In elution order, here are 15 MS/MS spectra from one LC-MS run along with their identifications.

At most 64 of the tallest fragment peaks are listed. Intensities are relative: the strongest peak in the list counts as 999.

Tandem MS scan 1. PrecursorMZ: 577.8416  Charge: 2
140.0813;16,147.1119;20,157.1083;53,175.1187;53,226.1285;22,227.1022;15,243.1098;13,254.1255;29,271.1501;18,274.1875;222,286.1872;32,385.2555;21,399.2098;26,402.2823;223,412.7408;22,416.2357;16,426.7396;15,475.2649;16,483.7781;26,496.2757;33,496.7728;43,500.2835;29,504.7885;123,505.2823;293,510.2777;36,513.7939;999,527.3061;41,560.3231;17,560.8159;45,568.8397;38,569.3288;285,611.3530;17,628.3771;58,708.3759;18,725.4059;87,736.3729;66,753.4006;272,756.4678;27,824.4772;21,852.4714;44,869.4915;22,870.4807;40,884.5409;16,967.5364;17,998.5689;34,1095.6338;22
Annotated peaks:
147.1119  y1 +K
402.2823  y3 +VR
628.3771  y5 +PE
756.4678  y6 +K
884.5409  y7 +Q
998.5689  y8 +N
271.1501  b2 +RN
399.2098  b3 +Q
527.3061  b4 +K
753.4006  b6 +PE
852.4714  b7 +V
426.7396  b7²⁺
504.7885  b8²⁺ +R
286.1872  y2-NH3
385.2555  y3-NH3
611.3530  y5-NH3
254.1255  b2-NH3
510.2777  b4-NH3
736.3729  b6-NH3
496.2757  b8-NH3²⁺
725.4059  a6
824.4772  a7
568.8397  parent-H2O²⁺
569.3288  parent-NH3²⁺
227.1022  internal PE
243.1098  internal NQ
Suggested sequence: RNQKPEVRK
Assignment confidence: near certain
Lower-ranked matches: n/a
Chemical formula: C48H87N19O14 | Order not shown by the fragments: P5-E6

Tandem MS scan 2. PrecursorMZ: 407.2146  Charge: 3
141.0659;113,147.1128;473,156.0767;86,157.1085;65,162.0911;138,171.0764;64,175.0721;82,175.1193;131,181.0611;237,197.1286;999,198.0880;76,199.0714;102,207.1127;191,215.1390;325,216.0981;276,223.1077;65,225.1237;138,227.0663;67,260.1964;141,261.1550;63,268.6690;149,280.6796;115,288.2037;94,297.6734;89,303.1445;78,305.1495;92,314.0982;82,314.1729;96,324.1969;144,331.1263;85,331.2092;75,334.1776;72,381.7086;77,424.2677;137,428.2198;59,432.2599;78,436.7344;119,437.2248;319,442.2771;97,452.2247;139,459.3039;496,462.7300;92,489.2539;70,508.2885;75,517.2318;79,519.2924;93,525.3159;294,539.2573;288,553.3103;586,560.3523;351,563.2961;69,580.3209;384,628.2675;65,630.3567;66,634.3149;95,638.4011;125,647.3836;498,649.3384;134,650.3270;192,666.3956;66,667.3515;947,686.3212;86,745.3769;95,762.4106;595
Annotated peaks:
147.1128  y1 +K
459.3039  y4 +GRV
560.3523  y5 +T
280.6796  y5²⁺
647.3836  y6 +S
324.1969  y6²⁺
762.4106  y7 +D
381.7086  y7²⁺
489.2539  y9²⁺ +SQ
442.2771  y4-NH3
630.3567  y6-NH3
745.3769  y7-NH3
436.7344  y8-H2O²⁺
437.2248  y8-NH3²⁺
225.1237  b2-H2O
215.1390  a2
331.1263  internal SQD
Suggested sequence: ELSQDSTGRVK
Assignment confidence: near certain
Lower-ranked matches: n/a
Chemical formula: C49H86N16O20 | Order not shown by the fragments: E1-L2, S3-Q4, G8-V10

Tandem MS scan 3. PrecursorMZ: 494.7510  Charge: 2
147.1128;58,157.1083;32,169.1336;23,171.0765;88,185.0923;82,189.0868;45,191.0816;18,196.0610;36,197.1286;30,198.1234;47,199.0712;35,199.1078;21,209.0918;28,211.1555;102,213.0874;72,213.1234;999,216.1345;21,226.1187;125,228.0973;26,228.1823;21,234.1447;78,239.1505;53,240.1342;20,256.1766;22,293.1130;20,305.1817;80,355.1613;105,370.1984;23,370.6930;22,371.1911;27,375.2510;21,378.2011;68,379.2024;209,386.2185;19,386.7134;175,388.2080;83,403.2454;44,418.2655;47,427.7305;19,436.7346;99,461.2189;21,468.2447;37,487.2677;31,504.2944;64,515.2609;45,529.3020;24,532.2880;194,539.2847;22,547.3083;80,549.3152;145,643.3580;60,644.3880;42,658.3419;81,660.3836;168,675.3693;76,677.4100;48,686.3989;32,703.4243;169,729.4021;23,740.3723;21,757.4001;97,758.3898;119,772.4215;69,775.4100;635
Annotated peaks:
147.1128  y1 +K
234.1447  y2 +S
305.1817  y3 +A
418.2655  y4 +I
547.3083  y5 +E
675.3693  y6 +Q
772.4215  y7 +P
386.7134  y7²⁺
216.1345  y2-H2O
529.3020  y5-H2O
658.3419  y6-NH3
378.2011  y7-NH3²⁺
199.0712  b2-H2O
189.0868  a2
Suggested sequence: ESPQEIASK
Assignment confidence: near certain
Lower-ranked matches: n/a
Chemical formula: C41H69N11O17 | Species: Equus caballus | Order not shown by the fragments: E1-S2

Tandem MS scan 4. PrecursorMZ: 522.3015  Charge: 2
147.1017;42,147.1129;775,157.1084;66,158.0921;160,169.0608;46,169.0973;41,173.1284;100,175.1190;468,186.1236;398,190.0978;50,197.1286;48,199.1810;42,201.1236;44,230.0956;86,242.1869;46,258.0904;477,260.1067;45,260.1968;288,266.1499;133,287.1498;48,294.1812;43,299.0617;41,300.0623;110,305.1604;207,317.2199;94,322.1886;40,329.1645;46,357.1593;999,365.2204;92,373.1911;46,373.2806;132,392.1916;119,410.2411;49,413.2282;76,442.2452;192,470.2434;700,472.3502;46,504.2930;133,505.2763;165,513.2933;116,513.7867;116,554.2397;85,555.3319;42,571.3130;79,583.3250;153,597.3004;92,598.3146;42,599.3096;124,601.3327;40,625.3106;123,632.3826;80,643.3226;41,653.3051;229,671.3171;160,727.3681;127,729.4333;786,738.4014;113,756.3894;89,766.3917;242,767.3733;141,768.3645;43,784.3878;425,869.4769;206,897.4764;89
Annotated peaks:
147.1129  y1 +K
260.1968  y2 +I
373.2806  y3 +I
472.3502  y4 +V
632.3826  y5 +C[Carbamidomethyl]
729.4333  y6 +P
365.2204  y6²⁺
671.3171  b6
242.1869  y2-H2O
169.0608  b2-H2O
554.2397  b5-H2O
653.3051  b6-H2O
766.3917  b7-H2O
767.3733  b7-NH3
643.3226  a6
513.2933  parent-H2O²⁺
513.7867  parent-NH3²⁺
357.1593  internal PC[Carbamidomethyl]V
373.1911  internal C[Carbamidomethyl]VI
470.2434  internal PC[Carbamidomethyl]VI
583.3250  internal PC[Carbamidomethyl]VII
Suggested sequence: EGKPC[Carbamidomethyl]VIIK
Assignment confidence: near certain
Lower-ranked matches: n/a
Chemical formula: C46H82N12O13S | Order not shown by the fragments: E1-K3

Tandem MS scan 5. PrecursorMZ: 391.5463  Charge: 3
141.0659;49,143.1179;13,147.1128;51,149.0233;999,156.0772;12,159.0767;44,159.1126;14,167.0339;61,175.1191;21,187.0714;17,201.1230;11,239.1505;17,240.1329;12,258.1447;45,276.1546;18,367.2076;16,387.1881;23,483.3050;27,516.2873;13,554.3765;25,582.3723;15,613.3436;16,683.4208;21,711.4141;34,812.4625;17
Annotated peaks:
147.1128  y1 +K
276.1546  y2 +E
187.0714  b2 +GE
387.1881  y3-H2O
159.0767  a2
258.1447  a3
Suggested sequence: GEVRLNVEEK
Assignment confidence: very likely
Lower-ranked matches: n/a
Chemical formula: C49H85N15O18 | Order not shown by the fragments: G1-E2, V3-E8

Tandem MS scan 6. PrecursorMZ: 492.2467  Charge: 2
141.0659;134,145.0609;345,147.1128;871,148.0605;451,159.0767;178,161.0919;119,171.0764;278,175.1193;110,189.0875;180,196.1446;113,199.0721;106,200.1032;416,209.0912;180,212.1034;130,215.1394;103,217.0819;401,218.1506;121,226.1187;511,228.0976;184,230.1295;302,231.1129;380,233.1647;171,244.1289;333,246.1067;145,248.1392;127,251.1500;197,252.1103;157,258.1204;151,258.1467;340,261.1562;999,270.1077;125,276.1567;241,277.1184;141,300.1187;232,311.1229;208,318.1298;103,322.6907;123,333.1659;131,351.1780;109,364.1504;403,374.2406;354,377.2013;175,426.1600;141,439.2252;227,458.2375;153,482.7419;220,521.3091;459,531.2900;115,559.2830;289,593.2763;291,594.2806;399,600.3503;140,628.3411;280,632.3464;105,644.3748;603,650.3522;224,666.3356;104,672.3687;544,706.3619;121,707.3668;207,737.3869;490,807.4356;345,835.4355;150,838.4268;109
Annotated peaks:
147.1128  y1 +K
261.1562  y2 +N
374.2406  y3 +L
521.3091  y4 +F
650.3522  y5 +E
737.3869  y6 +S
838.4268  y7 +T
145.0609  b2 +SG
246.1067  b3 +T
244.1289  y2-NH3
632.3464  y5-H2O
439.2252  y8-H2O²⁺
228.0976  b3-H2O
482.7419  parent-H2O²⁺
300.1187  internal TSE-H2O
318.1298  internal TSE
364.1504  internal SEF
Suggested sequence: SGTSEFLNK at M+1
Assignment confidence: very likely
Lower-ranked matches: n/a
Chemical formula: C42H67N11O16 | Order not shown by the fragments: S1-G2

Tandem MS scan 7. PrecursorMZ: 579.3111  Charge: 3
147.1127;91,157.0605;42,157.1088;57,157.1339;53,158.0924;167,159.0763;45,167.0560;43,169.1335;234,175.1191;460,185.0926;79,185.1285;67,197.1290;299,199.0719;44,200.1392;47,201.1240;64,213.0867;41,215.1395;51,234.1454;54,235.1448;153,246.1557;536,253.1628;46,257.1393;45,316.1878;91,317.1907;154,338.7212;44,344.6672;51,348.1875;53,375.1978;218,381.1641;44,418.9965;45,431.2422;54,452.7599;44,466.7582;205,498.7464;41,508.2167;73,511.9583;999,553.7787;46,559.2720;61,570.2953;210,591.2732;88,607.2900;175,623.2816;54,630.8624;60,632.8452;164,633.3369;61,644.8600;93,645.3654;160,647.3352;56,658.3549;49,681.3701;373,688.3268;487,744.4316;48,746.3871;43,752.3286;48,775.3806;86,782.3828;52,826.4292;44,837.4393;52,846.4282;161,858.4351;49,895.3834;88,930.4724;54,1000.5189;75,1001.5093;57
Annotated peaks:
175.1191  y1 +R
246.1557  y2 +A
375.1978  y3 +E
591.2732  y5 +TD
688.3268  y6 +P
344.6672  y6²⁺
858.4351  y8 +AV
632.8452  y11²⁺ +HLR
511.9583  y13³⁺ +LR
681.3701  b12²⁺
157.1088  y1-H2O
158.0924  y1-NH3
431.2422  b7-NH3²⁺
466.7582  b8-NH3²⁺
Suggested sequence: SDLRHLRAVPTDEAR
Assignment confidence: near certain
Lower-ranked matches: n/a
Chemical formula: C72H122N26O24 | Species: Equus caballus | Order not shown by the fragments: S1-D2, L3-R4, H5-R7, A8-V9, T11-D12

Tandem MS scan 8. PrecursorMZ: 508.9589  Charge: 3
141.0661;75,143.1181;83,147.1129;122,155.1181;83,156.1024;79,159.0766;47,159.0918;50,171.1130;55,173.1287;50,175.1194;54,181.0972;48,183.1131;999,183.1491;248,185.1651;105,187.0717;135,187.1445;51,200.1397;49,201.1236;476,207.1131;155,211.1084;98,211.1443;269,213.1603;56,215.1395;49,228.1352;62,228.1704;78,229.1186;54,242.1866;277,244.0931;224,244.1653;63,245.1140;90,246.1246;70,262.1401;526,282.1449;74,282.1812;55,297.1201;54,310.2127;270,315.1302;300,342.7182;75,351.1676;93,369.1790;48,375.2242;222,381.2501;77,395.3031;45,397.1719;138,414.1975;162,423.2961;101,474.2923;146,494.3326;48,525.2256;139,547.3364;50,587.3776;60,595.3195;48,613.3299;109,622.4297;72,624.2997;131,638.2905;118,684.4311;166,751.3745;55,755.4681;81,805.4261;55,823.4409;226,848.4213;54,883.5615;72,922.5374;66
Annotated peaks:
262.1401  y2 +KD
375.2242  y3 +L
474.2923  y4 +V
587.3776  y5 +L
684.4311  y6 +P
342.7182  y6²⁺
755.4681  y7 +A
883.5615  y8 +K
229.1186  b2 +EV
245.1140  y2-NH3
547.3364  y10-NH3²⁺
211.1084  b2-H2O
282.1449  b3-H2O
397.1719  b4-H2O
525.2256  b5-H2O
624.2997  b6-H2O
201.1236  a2
282.1812  internal APL
310.2127  internal PLV
315.1302  internal ADQ
381.2501  internal APLV
414.1975  internal VADQ
423.2961  internal PLVL
Suggested sequence: EVADQVKAPLVLKD
Assignment confidence: near certain
Lower-ranked matches: n/a
Chemical formula: C68H117N17O22 | Species: Equus caballus | Order not shown by the fragments: E1-V2, A3-V6, K13-D14

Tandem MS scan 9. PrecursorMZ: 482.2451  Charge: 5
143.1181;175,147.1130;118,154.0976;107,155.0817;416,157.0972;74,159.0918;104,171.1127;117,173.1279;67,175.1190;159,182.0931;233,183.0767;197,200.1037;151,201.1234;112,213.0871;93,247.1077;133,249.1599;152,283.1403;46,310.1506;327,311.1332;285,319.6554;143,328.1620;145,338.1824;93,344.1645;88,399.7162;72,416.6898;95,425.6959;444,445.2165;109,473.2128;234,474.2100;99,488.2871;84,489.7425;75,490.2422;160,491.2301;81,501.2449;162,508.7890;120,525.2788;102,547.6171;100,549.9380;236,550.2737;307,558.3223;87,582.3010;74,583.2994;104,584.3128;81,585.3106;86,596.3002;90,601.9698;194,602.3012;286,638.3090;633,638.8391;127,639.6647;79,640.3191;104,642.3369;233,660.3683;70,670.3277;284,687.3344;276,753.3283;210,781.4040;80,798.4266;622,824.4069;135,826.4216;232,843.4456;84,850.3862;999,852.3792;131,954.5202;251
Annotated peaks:
338.1824  y2 +RY
501.2449  y3 +Y
638.3090  y4 +H
319.6554  y4²⁺
753.3283  y5 +D
850.3862  y6 +P
425.6959  y6²⁺
489.7425  y7²⁺ +K
640.3191  y10²⁺ +GPF
824.4069  y13²⁺ +PRD
549.9380  y13³⁺
601.9698  y15³⁺ +GV
639.6647  y16³⁺ +L
200.1037  b2 +QA
328.1620  b3 +Q
491.2301  b4 +Y
416.6898  y6-H2O²⁺
182.0931  b2-H2O
183.0767  b2-NH3
310.1506  b3-H2O
311.1332  b3-NH3
473.2128  b4-H2O
143.1181  internal LG-CO
155.0817  internal GP
157.0972  internal GV
171.1127  internal LG
213.0871  internal PD
670.3277  internal PRDGPF
550.2737  y13³⁺ isotope
602.3012  y15³⁺ isotope
Suggested sequence: QAQYLGVPRDGPFKPDHYRY
Assignment confidence: near certain
Lower-ranked matches: n/a
Chemical formula: C111H159N31O30 | Order not shown by the fragments: Q1-A2, G6-V7, P8-D10, G11-F13, R19-Y20

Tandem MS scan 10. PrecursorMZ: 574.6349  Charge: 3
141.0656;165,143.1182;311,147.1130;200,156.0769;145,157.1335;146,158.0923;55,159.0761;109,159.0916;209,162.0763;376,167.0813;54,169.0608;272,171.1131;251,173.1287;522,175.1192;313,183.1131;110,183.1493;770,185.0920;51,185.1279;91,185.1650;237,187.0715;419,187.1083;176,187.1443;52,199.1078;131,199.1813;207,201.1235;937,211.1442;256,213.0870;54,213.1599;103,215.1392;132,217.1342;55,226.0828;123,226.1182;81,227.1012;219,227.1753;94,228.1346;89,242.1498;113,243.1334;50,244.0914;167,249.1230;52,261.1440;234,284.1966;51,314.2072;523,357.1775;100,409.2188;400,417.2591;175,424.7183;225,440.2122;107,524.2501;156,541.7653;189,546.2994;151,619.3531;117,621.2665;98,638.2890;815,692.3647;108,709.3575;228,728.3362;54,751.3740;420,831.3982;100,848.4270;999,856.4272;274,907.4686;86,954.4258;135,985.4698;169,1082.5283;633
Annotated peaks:
147.1130  y1 +K
417.2591  y3 +NR
546.2994  y4 +E
709.3575  y5 +Y
856.4272  y6 +F
985.4698  y7 +E
1082.5283  y8 +P
541.7653  y8²⁺
171.1131  b2 +VA
284.1966  b3 +I
143.1182  a2
Suggested sequence: VAILQDPEFYENRK
Assignment confidence: near certain
Lower-ranked matches: n/a
Chemical formula: C78H120N20O24 | Species: Equus caballus | Order not shown by the fragments: V1-A2, L4-D6, N12-R13

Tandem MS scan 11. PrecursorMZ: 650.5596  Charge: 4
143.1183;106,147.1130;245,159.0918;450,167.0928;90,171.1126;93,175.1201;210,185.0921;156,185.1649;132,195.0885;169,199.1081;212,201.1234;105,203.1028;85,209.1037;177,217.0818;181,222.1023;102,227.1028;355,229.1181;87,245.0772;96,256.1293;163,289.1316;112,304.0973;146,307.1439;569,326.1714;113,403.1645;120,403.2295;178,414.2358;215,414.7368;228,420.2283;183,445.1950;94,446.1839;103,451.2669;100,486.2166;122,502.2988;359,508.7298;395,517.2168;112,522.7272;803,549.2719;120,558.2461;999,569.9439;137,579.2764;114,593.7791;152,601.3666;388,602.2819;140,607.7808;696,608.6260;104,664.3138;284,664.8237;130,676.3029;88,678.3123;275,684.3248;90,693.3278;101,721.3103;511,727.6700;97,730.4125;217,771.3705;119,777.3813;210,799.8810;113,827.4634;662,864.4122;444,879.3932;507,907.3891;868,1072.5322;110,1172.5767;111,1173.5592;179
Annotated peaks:
147.1130  y1 +K
307.1439  y2 +C[Carbamidomethyl]
420.2283  y3 +L
549.2719  y4 +E
678.3123  y5 +E
777.3813  y6 +V
864.4122  y7 +S
446.1839  b3 +RC[Carbamidomethyl]E
517.2168  b4 +A
721.3103  b6 +FG
907.3891  b7 +W
522.7272  b8²⁺ +H
558.2461  b9²⁺ +A
607.7808  b10²⁺ +V
771.3705  b13²⁺ +IVD
799.8810  b14²⁺ +G
579.2764  b15³⁺ +H
684.3248  b18³⁺ +SVE
289.1316  y2-H2O
445.1950  b7-H2O²⁺
879.3932  a7
143.1183  internal AV-CO
167.0928  internal GH-CO
171.1126  internal AV
195.0885  internal GH
201.1234  internal VE-CO
209.1037  internal HA
229.1181  internal VE
403.1645  internal ELC[Carbamidomethyl]
159.0918  immonium W
Suggested sequence: RC[Carbamidomethyl]EAFGWHAVIVDGHSVEELC[Carbamidomethyl]K
Assignment confidence: near certain
Lower-ranked matches: n/a
Chemical formula: C113H171N33O34S2 | Species: Equus caballus | Order not shown by the fragments: R1-E3, F5-G6, I11-D13

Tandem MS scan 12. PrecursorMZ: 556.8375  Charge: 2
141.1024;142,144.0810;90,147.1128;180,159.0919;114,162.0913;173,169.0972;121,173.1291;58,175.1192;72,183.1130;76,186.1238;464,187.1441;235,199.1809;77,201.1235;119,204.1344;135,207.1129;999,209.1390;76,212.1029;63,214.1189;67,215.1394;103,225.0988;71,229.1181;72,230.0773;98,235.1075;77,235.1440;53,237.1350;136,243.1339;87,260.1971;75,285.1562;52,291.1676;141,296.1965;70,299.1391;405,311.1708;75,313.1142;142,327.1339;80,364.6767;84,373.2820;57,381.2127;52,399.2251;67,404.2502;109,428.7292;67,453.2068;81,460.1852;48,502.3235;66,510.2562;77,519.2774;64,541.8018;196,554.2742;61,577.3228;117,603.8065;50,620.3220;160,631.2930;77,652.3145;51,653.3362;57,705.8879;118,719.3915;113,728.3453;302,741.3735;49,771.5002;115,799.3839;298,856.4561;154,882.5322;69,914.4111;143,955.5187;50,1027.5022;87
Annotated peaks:
147.1128  y1 +K
260.1971  y2 +L
373.2820  y3 +I
502.3235  y4 +E
771.5002  y7 +GVI
214.1189  b2 +NV
882.5322  y8-NH3
186.1238  a2
Suggested sequence: NVQGVIEILK
Assignment confidence: very likely
Lower-ranked matches: n/a
Chemical formula: C50H89N13O15 | Species: Equus caballus | Order not shown by the fragments: N1-V2, G4-I6

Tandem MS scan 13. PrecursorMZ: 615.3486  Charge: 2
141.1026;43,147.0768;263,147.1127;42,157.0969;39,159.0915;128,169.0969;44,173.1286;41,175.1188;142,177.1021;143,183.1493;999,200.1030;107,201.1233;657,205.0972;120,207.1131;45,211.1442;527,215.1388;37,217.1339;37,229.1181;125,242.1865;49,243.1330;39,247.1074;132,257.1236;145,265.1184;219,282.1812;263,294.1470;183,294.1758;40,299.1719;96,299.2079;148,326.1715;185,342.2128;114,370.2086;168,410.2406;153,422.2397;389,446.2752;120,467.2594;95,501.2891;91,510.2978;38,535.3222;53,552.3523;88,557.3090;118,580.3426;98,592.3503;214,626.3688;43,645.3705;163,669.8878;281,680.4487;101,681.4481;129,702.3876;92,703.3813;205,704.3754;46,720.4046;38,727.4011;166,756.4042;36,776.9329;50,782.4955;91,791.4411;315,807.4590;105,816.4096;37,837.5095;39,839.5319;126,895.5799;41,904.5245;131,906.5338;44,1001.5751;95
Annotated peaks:
147.0768  y1 +Q
294.1470  y2 +F
422.2397  y3 +K
535.3222  y4 +I
592.3503  y5 +G
720.4046  y6 +Q
791.4411  y7 +A
904.5245  y8 +L
1001.5751  y9 +P
501.2891  y9²⁺
229.1181  b2 +DL
326.1715  b3 +P
510.2978  b5 +LA
703.3813  y6-NH3
201.1233  a2
257.1236  internal AQG
282.1812  internal PLA
299.1719  internal QGI
299.2079  internal GIK
370.2086  internal LAQG
410.2406  internal PLAQ
446.2752  internal GIKF
467.2594  internal PLAQG
580.3426  internal PLAQGI
Suggested sequence: DLPLAQGIKFQ
Assignment confidence: near certain
Lower-ranked matches: n/a
Chemical formula: C57H92N14O16 | Order not shown by the fragments: D1-L2

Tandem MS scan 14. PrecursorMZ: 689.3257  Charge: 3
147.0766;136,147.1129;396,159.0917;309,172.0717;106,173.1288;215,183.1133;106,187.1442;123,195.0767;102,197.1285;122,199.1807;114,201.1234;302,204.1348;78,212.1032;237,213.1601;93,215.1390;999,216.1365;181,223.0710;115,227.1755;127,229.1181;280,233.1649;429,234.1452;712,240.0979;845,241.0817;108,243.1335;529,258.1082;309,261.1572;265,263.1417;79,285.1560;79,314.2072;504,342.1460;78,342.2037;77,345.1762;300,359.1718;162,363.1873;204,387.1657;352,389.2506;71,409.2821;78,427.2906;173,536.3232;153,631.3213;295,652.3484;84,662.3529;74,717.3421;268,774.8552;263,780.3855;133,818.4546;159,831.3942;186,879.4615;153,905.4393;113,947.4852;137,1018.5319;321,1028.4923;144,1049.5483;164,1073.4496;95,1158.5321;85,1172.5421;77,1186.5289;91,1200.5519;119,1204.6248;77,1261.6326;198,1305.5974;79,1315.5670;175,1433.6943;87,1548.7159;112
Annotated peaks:
147.1129  y1 +K
234.1452  y2 +S
363.1873  y3 +E
662.3529  y5 +WI
818.4546  y6 +R
947.4852  y7 +E
1018.5319  y8 +A
1204.6248  y9 +W
1261.6326  y10 +G
631.3213  y10²⁺
1433.6943  y12 +GD
717.3421  y12²⁺
1548.7159  y13 +D
774.8552  y13²⁺
831.3942  y14²⁺ +L
258.1082  b2 +EQ
216.1365  y2-H2O
345.1762  y3-H2O
240.0979  b2-H2O
241.0817  b2-NH3
387.1657  b3-H2O
201.1234  internal LD-CO
229.1181  internal LD
159.0917  immonium W
Suggested sequence: EQFLDGDGWAERWIESK
Assignment confidence: near certain
Lower-ranked matches: n/a
Chemical formula: C93H132N24O30 | Order not shown by the fragments: E1-Q2, G6-D7, W13-I14
Probable co-eluting peptide: LEVELGNMQGLVEDFKNK (3+, m/z 688.35): b2 243.1335, y2 261.1572, b3 342.2037, y3 389.2506, y4 536.3232, y6 780.3855, y7 879.4615

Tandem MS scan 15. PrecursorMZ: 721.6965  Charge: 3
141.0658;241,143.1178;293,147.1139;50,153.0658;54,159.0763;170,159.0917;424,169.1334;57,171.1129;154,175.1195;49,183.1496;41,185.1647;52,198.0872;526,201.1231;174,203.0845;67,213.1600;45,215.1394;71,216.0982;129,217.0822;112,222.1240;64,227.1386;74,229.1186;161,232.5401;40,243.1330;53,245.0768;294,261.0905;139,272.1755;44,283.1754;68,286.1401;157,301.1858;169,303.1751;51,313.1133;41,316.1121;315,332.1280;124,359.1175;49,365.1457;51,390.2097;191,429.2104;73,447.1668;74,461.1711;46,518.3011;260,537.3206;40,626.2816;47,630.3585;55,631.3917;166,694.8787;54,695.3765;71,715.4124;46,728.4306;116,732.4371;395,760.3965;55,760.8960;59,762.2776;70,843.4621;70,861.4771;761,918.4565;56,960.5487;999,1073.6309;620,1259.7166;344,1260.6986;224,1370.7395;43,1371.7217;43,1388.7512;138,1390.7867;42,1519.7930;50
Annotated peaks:
303.1751  y2 +RQ
390.2097  y3 +S
518.3011  y4 +K
631.3917  y5 +L
732.4371  y6 +T
861.4771  y7 +E
960.5487  y8 +V
1073.6309  y9 +L
537.3206  y9²⁺
1259.7166  y10 +W
630.3585  y10²⁺
1388.7512  y11 +E
694.8787  y11²⁺
1519.7930  y12 +M
760.3965  y12²⁺
159.0763  b2 +GT
216.0982  b3 +G
715.4124  y6-NH3
843.4621  y7-H2O
1370.7395  y11-H2O
1371.7217  y11-NH3
141.0658  b2-H2O
198.0872  b3-H2O
626.2816  b7-H2O
143.1178  internal GL-CO
171.1129  internal GL
185.1647  internal LV-CO
201.1231  internal LD-CO
203.0845  internal AM
213.1600  internal LV
215.1394  internal TL
217.0822  internal DE-CO
229.1186  internal LD
245.0768  internal DE
261.0905  internal ME
286.1401  internal GLD
316.1121  internal DEA
332.1280  internal EAM
429.2104  internal EWL
447.1668  internal MEW
461.1711  internal EAME
159.0917  immonium W
695.3765  y11²⁺ isotope
760.8960  y12²⁺ isotope
Suggested sequence: GTGLDEAMEWLVETLKSRQ
Assignment confidence: near certain
Lower-ranked matches: n/a
Chemical formula: C93H151N25O32S | Order not shown by the fragments: G1-T2, L4-A7, R18-Q19

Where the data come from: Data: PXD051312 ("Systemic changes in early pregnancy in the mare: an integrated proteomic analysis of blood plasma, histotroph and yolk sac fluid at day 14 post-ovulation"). In terms of species, the sample is from Equus caballus. The study examines systemic proteome changes in early equine pregnancy by comparing blood plasma from pregnant and non-pregnant Thoroughbred mares at day 14 after ovulation. Plasma results were aligned with proteomes of uterine fluid (histotroph) and conceptus yolk sac fluid from 14-day pregnant mares. Plasma lysed in Na2CO3 with inhibitors, sonicated, urea/thiourea denatured, reduced (DTT), alkylated (iodoacetamide), Lys-C/trypsin digested, lipids precipitated with formic acid, desalted; processed in batches of 12; LC-MS/MS on Orbitrap (Exactive Plus / Exploris 480). Cleavage enzyme: trypsin. For these spectra the fragmentation method was HCD.